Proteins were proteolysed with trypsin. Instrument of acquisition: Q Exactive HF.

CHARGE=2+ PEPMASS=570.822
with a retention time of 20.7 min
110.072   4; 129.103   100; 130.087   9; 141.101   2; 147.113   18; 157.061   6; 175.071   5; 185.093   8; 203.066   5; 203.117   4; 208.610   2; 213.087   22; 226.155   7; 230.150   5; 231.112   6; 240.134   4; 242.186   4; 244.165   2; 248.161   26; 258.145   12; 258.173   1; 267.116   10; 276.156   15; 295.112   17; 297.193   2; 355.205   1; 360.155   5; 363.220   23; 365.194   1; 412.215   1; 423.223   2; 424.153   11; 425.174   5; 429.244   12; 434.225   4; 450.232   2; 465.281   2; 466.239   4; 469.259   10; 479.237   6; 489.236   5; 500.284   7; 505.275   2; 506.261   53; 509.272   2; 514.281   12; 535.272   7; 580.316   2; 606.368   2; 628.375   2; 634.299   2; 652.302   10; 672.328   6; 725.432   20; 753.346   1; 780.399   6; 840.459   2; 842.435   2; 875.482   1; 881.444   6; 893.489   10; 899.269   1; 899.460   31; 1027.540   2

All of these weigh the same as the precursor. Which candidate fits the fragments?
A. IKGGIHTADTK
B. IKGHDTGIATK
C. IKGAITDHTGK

Candidate A, IKGGIHTADTK. How many b and y ions match? 13 for A, 10 for B and 8 for C.

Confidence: very high
Ions assigned: 110.072 is immonium H | 129.103 is y1-H2O+ | 130.087 is y1-NH3+ | 147.113 is y1+ | 226.155 is b5-H2O++ | 230.150 is y2-H2O+ | 242.186 is b2+ | 248.161 is y2+ | 365.194 is int(GGIH) | 434.225 is y4+ | 450.232 is y9++ | 505.275 is y10-H2O++ | 514.281 is y10++ | 535.272 is y5+ | 606.368 is b6+ | 672.328 is y6+ | 842.435 is y8+ | 875.482 is b9-H2O+ | 881.444 is y9-H2O+ | 893.489 is b9+ | 899.460 is y9+ | 1027.540 is y10+
Looks chimeric with: SDPDPKAPANK [z=2] - 203.066 is b2+ | 429.244 is y4+ | 500.284 is y5+ | 628.375 is y6+ | 725.432 is y7+ | 840.459 is y8+